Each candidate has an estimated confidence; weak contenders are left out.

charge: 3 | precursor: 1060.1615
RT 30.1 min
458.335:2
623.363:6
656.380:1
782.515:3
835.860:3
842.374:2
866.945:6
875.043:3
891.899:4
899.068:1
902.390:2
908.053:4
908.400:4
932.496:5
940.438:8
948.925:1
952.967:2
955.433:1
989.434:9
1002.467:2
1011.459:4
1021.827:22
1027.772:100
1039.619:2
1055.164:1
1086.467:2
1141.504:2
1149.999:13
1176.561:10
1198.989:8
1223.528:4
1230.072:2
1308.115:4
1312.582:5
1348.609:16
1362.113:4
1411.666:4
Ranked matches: {"RIQPQPPDEDGDHS(ph)DKEDEQPQVVVLK": 0.90}
Mods: phosphorylation on S14
Molecular formula: C131H209N38O52P
Calculated monoisotopic mass: 3177.4616 Da
Matched intensity: 26%
Identified fragments: y4 (458.34), y7 (782.52), y9 (1039.62), b5 (623.36), b8 (932.50), b10 (1176.56), b12 (1348.61), b20 2+ (1198.99), y15-H3PO4 2+ (866.95), y17-H3PO4 2+ (952.97), b20-H3PO4 2+ (1150.00)

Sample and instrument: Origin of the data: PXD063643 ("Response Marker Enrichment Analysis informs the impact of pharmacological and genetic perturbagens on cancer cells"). The biological material was derived from Homo sapiens. enzyme=trypsin. What were the spectra measured on? Q Exactive.